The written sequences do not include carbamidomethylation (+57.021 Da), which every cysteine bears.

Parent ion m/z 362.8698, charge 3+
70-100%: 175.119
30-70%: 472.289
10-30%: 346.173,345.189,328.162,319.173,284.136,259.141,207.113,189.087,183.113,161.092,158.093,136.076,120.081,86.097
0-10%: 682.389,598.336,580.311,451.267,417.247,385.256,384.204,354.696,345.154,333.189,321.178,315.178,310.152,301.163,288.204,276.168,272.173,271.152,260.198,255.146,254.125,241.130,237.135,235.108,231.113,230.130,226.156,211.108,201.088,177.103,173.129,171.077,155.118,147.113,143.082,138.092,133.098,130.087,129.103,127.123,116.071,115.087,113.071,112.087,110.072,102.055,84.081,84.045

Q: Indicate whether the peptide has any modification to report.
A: Yes. The peptide carries the following: acetylation on the N-terminus.

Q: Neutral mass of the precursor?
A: Applying (m/z − 1.00728) × 3 yields 1085.588 Da.

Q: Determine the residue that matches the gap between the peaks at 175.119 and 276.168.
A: A difference of 101.049 is observed; it matches threonine (T), residue mass 101.048.

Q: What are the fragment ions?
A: 84.045 = immonium E-H2O, 84.081 = immonium K-NH3, 86.097 = immonium L/I, 102.055 = immonium E, 112.087 = immonium R-NH3, 143.082 = b_2^2, 158.093 = y_1-NH3, 175.119 = y_1, 259.141 = y_2-NH3, 276.168 = y_2, 333.189 = b_6-NH3^2, 682.389 = b_6

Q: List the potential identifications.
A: (+42.01)-NKLGNIETR
Confidence: confident, 98%

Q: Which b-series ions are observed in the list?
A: b2 and b6.

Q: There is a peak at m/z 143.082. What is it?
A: At m/z 143.082: b_2^2, corresponding to the first 2 residues (NK), charge 2+.